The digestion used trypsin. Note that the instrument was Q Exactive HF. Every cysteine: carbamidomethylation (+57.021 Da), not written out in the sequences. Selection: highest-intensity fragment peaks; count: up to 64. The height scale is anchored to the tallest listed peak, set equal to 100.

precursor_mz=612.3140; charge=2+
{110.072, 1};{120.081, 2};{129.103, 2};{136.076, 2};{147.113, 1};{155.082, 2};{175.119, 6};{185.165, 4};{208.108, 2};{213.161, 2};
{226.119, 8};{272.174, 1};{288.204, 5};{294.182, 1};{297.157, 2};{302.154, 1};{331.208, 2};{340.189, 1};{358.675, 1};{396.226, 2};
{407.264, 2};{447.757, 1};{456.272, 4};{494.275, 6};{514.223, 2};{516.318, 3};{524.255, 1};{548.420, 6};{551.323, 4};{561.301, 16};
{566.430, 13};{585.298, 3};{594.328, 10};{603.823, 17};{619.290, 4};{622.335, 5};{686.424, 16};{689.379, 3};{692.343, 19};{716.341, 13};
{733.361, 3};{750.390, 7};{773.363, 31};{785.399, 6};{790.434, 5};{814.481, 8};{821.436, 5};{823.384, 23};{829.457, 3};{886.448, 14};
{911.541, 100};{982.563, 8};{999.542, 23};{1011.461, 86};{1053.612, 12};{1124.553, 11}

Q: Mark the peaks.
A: 1011.46 -> y9; 823.38 -> y7; 692.34 -> y6; 561.30 -> y5; 1124.55 -> y10; 175.12 -> y1; 185.17 -> a2; 213.16 -> b2

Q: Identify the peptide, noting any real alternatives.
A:
1. VLTSMMGTVER: 99%
Probably co-isolated: QPLLGPPESMR (2+, m/z 612.82): 226.12 -> b2; 619.29 -> y5; 716.34 -> y6; 773.36 -> y7; 886.45 -> y8